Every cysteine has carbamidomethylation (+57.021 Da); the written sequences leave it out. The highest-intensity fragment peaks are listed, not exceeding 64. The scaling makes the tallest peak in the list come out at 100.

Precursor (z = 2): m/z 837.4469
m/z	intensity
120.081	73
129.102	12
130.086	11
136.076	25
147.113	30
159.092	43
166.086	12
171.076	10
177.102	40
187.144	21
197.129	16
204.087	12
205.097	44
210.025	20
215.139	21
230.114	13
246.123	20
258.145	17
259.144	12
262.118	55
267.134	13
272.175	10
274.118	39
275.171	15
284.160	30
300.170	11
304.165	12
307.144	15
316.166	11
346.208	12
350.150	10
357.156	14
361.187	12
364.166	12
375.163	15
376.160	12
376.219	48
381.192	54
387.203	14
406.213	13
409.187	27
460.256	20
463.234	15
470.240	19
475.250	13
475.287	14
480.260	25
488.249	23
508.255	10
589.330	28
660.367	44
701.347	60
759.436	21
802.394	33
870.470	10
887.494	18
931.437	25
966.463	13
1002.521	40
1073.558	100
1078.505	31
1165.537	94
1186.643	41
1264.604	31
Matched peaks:
  129.102 y1-H2O
  130.086 y1-NH3
  147.113 y1
  159.092 Imm-W
  187.144 a2
  197.129 b2-H2O
  215.139 b2
  258.145 y2-NH3
  275.171 y2
  284.160 b3-H2O
  376.219 y3
  387.203 int(SWL)
  460.256 a4
  470.240 b4-H2O
  475.287 y4
  488.249 b4
  589.330 y5
  660.367 y6
  759.436 y7
  870.470 y8-NH3
  887.494 y8
  1002.521 y9
  1073.558 y10
  1186.643 y11
Likeliest peptide: ITSWLADQVANVTQK
Reliability: confident, 99%
Runners-up: none
Modifications: none
Formula: C74H120N20O24
Calculated mass: 1672.8784 Da
Precursor error: +0.5 ppm
Cleavages seen: 12 of 14
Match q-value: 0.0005
Organism: Porites lobata
Neutral mass: 1672.879 Da
Specificity: one end was not made by the enzyme

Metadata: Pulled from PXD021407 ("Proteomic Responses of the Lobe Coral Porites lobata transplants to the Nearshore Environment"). The sample comes from Porites lobata. Sample conditions: material: coral fragment; extract: host S9 post-mitochondrial protein fraction, tryptic digest. Proteolytic enzyme: trypsin. The fragmentation method was HCD, and the measurements were made on Q Exactive.